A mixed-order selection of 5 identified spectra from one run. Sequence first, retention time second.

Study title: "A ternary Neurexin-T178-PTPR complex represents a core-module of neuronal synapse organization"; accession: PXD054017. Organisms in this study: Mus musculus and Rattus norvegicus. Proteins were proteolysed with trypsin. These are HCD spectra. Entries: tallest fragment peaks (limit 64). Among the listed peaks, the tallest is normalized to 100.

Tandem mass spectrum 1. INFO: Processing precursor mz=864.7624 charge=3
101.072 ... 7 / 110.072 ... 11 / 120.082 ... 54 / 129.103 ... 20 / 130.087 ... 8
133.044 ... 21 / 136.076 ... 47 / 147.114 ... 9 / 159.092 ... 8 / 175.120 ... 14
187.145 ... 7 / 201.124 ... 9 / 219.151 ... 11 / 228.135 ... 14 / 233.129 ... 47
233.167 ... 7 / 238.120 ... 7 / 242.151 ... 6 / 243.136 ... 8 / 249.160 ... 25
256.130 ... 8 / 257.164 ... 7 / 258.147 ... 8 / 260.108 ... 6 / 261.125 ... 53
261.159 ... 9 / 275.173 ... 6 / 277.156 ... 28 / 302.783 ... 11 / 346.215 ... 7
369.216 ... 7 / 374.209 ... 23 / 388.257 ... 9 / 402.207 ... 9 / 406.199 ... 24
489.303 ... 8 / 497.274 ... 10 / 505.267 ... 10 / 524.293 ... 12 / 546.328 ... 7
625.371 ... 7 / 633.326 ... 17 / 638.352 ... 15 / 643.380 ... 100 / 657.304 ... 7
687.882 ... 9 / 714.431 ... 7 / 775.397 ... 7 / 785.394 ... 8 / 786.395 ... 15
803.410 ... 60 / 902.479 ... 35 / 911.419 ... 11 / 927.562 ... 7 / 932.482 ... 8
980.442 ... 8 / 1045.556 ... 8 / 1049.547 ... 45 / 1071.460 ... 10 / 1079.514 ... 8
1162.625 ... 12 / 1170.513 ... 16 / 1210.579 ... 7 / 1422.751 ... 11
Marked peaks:
mz,ion
147.114,y1
275.173,y2
388.257,y3
489.303,y4
546.328,y5
643.380,y6
803.410,y7
402.207,y7²⁺
902.479,y8
1049.547,y9
1162.625,y10
1422.751,y12
277.156,b2
406.199,b3
505.267,b4
633.326,b5
911.419,b7
1071.460,b8
1170.513,b9
129.103,y1-H2O
130.087,y1-NH3
257.164,y2-H2O
258.147,y2-NH3
625.371,y6-H2O
785.394,y7-H2O
249.160,a2
228.135,int VQ
233.129,int PY-CO
233.167,int IF-CO
238.120,int PGT-H2O
242.151,int LQ
243.136,int LE
256.130,int PGT
260.108,int C[Carbamidomethyl]V
261.125,int PY
261.159,int IF
369.216,int PGTL
374.209,int PYI
497.274,int PGTLQ
101.072,imm. Q
120.082,imm. F
133.044,imm. C(cam)
136.076,imm. Y
Peptide candidates:
1) YLEVQYDC[Carbamidomethyl]VPYIFVC[Carbamidomethyl]PGTLQK [99%]
tR = 71.3 min

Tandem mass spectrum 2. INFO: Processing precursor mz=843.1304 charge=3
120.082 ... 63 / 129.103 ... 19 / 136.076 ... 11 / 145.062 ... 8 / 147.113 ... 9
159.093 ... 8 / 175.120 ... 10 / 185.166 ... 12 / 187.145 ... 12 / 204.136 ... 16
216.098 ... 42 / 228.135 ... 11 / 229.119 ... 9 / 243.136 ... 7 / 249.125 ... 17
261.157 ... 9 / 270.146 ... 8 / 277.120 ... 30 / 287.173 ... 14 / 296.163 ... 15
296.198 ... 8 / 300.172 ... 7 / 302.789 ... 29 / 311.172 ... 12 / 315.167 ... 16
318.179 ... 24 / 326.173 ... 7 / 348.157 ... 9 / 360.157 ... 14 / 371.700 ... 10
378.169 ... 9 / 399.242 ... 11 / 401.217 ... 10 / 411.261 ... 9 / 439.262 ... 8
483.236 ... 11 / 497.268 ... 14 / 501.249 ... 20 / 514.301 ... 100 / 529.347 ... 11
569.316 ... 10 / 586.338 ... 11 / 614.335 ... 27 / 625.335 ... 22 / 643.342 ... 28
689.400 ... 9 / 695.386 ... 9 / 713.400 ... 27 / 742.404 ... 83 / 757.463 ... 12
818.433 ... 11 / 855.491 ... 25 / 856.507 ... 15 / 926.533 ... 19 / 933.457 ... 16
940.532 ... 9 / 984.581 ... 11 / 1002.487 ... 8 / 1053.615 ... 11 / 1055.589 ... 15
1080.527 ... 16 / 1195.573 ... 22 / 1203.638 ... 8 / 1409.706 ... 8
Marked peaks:
mz,ion
147.113,y1
204.136,y2
318.179,y3
514.301,y5
643.342,y6
742.404,y7
855.491,y8
926.533,y9
1055.589,y10
145.062,b2
216.098,b3
315.167,b4
501.249,b5
614.335,b6
713.400,b7
940.532,b9
1053.615,b10
129.103,y1-H2O
497.268,y5-NH3
625.335,y6-H2O
483.236,b5-H2O
695.386,b7-H2O
287.173,a4
586.338,a6
228.135,int IN
229.119,int VE
249.125,int FE-CO
277.120,int FE
300.172,int WL
311.172,int PVN
326.173,int VEP
348.157,int AFE
399.242,int VWL
120.082,imm. F
159.093,imm. W
Peptide candidates:
1) SGAVWLVINLGSGAFEALVEPVNGK [99%]
tR = 80.0 min

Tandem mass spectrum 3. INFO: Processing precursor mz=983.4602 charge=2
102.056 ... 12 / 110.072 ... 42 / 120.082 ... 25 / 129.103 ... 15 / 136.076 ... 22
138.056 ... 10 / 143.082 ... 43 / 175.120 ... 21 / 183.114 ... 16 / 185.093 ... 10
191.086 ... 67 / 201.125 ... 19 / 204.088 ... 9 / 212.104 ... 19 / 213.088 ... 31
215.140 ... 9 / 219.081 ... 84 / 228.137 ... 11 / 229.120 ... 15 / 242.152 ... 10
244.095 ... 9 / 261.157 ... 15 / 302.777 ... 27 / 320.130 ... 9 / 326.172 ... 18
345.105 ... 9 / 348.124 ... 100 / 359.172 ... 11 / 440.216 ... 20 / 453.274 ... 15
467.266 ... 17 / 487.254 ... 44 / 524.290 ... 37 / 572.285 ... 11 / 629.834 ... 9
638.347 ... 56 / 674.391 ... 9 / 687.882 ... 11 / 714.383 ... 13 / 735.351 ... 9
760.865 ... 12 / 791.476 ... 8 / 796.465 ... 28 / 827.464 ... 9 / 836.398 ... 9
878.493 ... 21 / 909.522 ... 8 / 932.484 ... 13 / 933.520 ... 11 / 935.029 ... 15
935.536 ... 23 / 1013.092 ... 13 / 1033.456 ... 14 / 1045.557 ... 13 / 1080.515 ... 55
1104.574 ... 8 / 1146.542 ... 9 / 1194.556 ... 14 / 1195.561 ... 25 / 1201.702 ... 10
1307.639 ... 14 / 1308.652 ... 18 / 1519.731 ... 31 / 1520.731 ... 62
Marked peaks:
mz,ion
175.120,y1
572.285,y4
735.351,y5
836.398,y6
1080.515,y8
1194.556,y9
1307.639,y10
1519.731,y12
219.081,b2
348.124,b3
191.086,a2
320.130,a3
326.172,int EVP
359.172,int NPF
440.216,int PDLN
102.056,imm. E
120.082,imm. F
136.076,imm. Y
1308.652,y10 isotope
Peptide candidates:
1) SMEVPDLNPFTYYSFR [99%]
tR = 72.5 min

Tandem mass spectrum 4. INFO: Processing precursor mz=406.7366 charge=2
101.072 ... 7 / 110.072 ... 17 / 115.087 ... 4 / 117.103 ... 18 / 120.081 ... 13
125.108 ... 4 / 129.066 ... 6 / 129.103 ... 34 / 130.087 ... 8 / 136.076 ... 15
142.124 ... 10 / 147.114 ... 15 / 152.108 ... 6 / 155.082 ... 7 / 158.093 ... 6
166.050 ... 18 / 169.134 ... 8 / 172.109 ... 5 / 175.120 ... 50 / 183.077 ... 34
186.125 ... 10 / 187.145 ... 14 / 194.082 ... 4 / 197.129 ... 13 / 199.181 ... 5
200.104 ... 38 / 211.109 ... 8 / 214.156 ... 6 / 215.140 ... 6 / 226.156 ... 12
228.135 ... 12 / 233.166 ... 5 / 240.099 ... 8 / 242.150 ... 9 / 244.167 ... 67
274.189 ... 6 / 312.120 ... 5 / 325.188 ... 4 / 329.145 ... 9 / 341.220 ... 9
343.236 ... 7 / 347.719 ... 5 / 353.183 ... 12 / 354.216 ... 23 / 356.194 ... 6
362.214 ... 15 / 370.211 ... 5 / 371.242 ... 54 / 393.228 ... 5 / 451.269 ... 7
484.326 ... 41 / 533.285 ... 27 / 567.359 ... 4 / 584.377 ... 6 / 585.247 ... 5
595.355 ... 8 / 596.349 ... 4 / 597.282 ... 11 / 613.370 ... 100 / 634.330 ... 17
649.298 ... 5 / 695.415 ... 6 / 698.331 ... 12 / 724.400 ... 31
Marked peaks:
mz,ion
175.120,y1
274.189,y2
371.242,y3
484.326,y4
613.370,y5
200.104,b2
329.145,b3
158.093,y1-NH3
354.216,y3-NH3
595.355,y5-H2O
596.349,y5-NH3
724.400,y6-NH3
362.214,y6-H2O²⁺
183.077,b2-NH3
312.120,b3-NH3
172.109,a2
169.134,int PV-CO
197.129,int PV
101.072,imm. Q
Peptide candidates:
1) AQELPVR [99%]
tR = 27.3 min

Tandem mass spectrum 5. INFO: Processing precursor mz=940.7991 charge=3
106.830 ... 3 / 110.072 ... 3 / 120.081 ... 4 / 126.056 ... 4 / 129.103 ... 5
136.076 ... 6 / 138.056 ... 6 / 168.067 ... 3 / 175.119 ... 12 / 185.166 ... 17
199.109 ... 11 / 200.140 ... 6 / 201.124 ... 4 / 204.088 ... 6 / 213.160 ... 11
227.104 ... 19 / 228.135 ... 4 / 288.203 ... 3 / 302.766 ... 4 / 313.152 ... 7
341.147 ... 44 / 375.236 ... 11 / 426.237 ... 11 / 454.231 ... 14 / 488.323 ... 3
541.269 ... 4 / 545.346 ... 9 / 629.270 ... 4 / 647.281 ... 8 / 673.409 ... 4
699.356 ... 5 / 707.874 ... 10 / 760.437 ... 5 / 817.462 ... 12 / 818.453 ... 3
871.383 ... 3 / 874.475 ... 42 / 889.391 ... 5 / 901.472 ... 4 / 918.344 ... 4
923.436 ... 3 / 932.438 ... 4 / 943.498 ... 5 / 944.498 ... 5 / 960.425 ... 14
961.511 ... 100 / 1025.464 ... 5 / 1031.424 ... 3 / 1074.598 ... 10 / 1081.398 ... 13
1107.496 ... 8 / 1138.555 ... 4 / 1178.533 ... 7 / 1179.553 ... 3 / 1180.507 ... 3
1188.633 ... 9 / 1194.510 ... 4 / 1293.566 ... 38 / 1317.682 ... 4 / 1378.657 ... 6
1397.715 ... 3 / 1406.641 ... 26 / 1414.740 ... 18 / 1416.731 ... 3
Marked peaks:
mz,ion
175.119,y1
288.203,y2
375.236,y3
488.323,y4
545.346,y5
673.409,y6
760.437,y7
817.462,y8
874.475,y9
961.511,y10
1074.598,y11
1188.633,y12
1317.682,y13
1414.740,y14
707.874,y14²⁺
213.160,b2
889.391,b7
960.425,b8
1107.496,b9
1178.533,b10
1293.566,b11
647.281,b11²⁺
1406.641,b12
943.498,y10-H2O
944.498,y10-NH3
1397.715,y14-NH3
699.356,y14-NH3²⁺
871.383,b7-H2O
185.166,a2
932.438,a8
1378.657,a12
199.109,int PE-CO
200.140,int NI-CO
201.124,int IS
227.104,int PE
228.135,int NI
341.147,int PEN
454.231,int IPEN
110.072,imm. H
120.081,imm. F
136.076,imm. Y
Peptide candidates:
1) IVYC[Carbamidomethyl]ESHAFADIPENISGGSQGLSLR [99%]
tR = 61.4 min